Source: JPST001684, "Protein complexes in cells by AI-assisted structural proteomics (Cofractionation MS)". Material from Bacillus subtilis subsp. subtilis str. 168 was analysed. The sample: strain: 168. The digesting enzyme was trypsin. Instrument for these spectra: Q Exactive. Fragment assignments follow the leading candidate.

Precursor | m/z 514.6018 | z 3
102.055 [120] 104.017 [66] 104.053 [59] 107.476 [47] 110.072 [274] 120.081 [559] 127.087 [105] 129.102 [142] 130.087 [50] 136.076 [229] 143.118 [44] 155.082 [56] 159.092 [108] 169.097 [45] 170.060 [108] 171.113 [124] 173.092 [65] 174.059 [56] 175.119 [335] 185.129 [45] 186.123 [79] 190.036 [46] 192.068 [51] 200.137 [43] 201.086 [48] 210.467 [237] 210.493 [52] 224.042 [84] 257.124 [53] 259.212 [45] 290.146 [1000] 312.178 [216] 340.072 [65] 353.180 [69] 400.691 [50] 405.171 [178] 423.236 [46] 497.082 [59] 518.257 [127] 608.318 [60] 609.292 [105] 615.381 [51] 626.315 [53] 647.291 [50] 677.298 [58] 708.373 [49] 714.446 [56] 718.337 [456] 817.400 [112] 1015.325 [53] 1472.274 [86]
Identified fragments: y1 +R = 175.119, y2 +D = 290.146, y3 +N[Deamidated] = 405.171, y4 +I = 518.257, y5 +E = 647.291, y6 +A = 718.337, y7 +V = 817.400, b3 +QAG = 257.124, b7 = 626.315, y7-NH3^2 = 400.691, b4-NH3 = 353.180, b5-H2O = 423.236, b7-H2O = 608.318, b7-NH3 = 609.292, b8-NH3 = 708.373, internal GI-CO = 143.118, internal GI = 171.113, internal AE-CO = 173.092, internal IA = 185.129, internal AE = 201.086, E immonium = 102.055
Possible identities: {"QAGIAANVVAEIN[Deamidated]DR": 0.99}
Modified residues: deamidation on N13; Formula: C64H108N20O24; Error: -0.6 ppm; Intensity explained: 50%; Bond coverage: 9 of 14; Taxon: Bacillus subtilis; Measured neutral mass: 1540.784 Da; Order not fixed by the main ion series: Q1-G3, I4-N7